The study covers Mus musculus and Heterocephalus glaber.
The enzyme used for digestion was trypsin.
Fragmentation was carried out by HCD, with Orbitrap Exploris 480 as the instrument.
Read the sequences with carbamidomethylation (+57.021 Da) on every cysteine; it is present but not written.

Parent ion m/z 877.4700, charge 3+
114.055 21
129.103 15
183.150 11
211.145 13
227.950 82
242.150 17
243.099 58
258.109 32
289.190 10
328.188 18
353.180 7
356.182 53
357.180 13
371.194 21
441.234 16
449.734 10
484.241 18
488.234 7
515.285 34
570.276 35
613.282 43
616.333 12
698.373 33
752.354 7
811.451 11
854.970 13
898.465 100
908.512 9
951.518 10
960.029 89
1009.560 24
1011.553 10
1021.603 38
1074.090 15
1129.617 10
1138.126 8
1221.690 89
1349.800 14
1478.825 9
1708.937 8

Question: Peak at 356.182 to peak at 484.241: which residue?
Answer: Peak-to-peak difference 128.059; matches glutamine (Q), residue mass 128.059.

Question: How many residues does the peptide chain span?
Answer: Length: 24 residues.

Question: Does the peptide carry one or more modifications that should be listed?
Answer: Yes; acetylation on the N-terminus.

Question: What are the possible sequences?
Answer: (+42.01)-AELQEVPITEEKPLLPGQTPEAAK
Certainty: almost certain, 99%

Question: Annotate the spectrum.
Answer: b1 = 114.06, y1-H2O = 129.10, int PI-CO = 183.15, int PI = 211.15, int LQ = 242.15, b2 = 243.10, int QE = 258.11, y3 = 289.19, a3 = 328.19, int ELQ-H2O = 353.18, b3 = 356.18, int QEV = 357.18, int ELQ = 371.19, int PITE = 441.23, y9^2 = 449.73, b4 = 484.24, int TEEK = 488.23, y5 = 515.29, int PITEE = 570.28, b5 = 613.28, y6 = 616.33, int PITEEK = 698.37, y16^2 = 854.97, y9 = 898.47, y18-NH3^2 = 951.52, y18^2 = 960.03, y19^2 = 1009.56, y10 = 1011.55, y20^2 = 1074.09, y21-NH3^2 = 1129.62, y21^2 = 1138.13, y12 = 1221.69, y13 = 1349.80, y14 = 1478.83, y16 = 1708.94

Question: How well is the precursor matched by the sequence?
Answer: By calculation the m/z is 877.4690, which means an error of +1.2 ppm.

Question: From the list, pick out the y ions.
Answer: y3, y5, y6, y9, y10, y12, y13, y14, y16, y18, y19, y20 and y21.